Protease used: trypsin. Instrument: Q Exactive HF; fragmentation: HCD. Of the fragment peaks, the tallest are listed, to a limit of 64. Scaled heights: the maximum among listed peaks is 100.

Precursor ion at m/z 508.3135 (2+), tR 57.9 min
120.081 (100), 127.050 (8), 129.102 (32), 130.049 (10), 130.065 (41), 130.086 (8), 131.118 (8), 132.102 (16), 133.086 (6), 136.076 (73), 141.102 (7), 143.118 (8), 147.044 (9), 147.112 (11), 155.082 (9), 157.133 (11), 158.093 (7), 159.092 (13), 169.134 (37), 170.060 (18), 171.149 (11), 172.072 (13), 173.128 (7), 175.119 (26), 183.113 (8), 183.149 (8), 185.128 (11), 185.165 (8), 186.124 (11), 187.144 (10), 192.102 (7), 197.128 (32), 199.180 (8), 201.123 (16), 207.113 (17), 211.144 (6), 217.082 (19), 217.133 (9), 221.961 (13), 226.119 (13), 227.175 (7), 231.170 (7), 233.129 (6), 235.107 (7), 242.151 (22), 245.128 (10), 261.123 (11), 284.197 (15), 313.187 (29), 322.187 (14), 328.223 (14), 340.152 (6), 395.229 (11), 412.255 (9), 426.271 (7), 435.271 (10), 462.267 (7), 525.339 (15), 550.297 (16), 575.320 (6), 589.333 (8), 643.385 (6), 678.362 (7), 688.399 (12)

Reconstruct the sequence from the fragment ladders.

From precursor m/z 508.3135 and charge 2+, the neutral mass comes to 1014.612 Da.

y series | from C-terminus | start H2O + H+ (19.018):
y1 132.102: +113.084 = L/I
y2 231.170: +99.068 = V
y3 328.223: +97.053 = P
Difference between MH+ and the last y ion: 687.40 = an unassigned stretch

b ladder, starting at 1.007 for a proton, read from the N-terminus:
b2 242.151: +241.144 = perhaps L/I + Q (order unknown)
b3 313.187: +71.036 = A
b4 426.271: +113.084 = L/I
b5 525.339: +99.068 = V
b6 688.399: +163.060 = Y
From the last b ion to the whole peptide (MH+ - H2O): 309.21 = an unassigned stretch

Sequence with mass gaps: <gap 241.144>ALVYPVL. Any L could be I.

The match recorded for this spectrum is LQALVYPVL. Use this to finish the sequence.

241.144: LQ, 241.143 by calculation
The peptide's calculated mass is 1014.611 Da.

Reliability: 99%
Peak labels: y1 = 132.10, Y immonium = 136.08, y2 = 231.17, b2 = 242.15, internal ALV = 284.20, b3 = 313.19, y3 = 328.22, internal QALV = 412.26, b4 = 426.27, b5 = 525.34, b6 = 688.40